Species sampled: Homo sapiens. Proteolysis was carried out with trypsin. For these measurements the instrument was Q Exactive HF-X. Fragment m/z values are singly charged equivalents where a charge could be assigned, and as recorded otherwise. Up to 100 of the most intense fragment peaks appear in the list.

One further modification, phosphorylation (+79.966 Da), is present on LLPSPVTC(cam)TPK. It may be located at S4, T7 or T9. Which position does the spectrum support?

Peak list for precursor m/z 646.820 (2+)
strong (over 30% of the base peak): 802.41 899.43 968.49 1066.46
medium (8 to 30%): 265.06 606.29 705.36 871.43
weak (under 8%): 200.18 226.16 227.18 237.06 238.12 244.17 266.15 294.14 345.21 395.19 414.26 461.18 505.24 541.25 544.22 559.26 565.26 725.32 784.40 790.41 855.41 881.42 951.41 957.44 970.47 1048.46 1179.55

The site that agrees with y5 at 606.29, y6 at 705.36 and y7 at 802.41 is S4 and not T7. Supporting ion data: y5 at 606.29, y6 at 705.36 and y7 at 802.41. Fit: S4, not T9. The site turns out to be S4: LLPS(ph)PVTC(cam)TPK.

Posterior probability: 99%
Marked peaks:
  1066.46 y9
  802.41 y7
  968.49 y9-H3PO4
  265.06 internal PS(ph)
  606.29 y5
  871.43 y8-H3PO4
  705.36 y6
  244.17 y2
  505.24 y4
  227.18 b2
  345.21 y3
  1048.46 y9-H2O
  237.06 internal PS(ph)-CO
  461.18 internal PS(ph)PV
  1179.55 y10
  559.26 internal PVTC(cam)T
  226.16 y2-H2O
  784.40 y7-H2O